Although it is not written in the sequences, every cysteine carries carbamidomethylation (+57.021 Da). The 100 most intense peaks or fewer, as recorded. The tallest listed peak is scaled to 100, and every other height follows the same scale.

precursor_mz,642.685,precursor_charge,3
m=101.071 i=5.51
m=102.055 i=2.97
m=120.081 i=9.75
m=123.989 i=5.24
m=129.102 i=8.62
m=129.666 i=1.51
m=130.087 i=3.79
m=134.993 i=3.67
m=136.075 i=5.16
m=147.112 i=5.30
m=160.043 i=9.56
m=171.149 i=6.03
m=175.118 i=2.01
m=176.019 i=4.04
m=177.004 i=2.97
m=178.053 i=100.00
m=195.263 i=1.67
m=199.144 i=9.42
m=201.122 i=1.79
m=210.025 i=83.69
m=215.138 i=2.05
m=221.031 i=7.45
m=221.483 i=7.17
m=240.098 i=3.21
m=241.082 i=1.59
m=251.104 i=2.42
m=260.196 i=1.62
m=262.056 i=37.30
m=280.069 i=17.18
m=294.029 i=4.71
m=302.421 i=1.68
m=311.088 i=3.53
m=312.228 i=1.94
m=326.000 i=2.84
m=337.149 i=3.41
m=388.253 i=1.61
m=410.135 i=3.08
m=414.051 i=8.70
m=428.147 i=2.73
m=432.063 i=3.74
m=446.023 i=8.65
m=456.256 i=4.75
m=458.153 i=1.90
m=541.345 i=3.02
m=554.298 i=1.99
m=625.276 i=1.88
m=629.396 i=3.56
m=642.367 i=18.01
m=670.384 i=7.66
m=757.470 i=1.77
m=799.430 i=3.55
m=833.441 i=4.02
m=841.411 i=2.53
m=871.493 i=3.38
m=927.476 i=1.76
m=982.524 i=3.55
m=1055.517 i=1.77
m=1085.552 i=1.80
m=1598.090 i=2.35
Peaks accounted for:
147.112,y1 +K
260.196,y2 +L
388.253,y3 +Q
629.396,y5 +IQ
757.470,y6 +Q
871.493,y7 +N
541.345,b5
670.384,b6 +E
799.430,b7 +E
927.476,b8 +Q
129.102,y1-H2O
130.087,y1-NH3
982.524,y8-NH3
101.071,immonium Q
102.055,immonium E
Possible sequences:
1) LRGTLEEQQNQIQQLK (0.90)
Mods: none; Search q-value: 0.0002

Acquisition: Protein cleavage by trypsin. Mass spectrometer used: Orbitrap Fusion. The software merged each recognised isotope cluster into one peak at charge 1.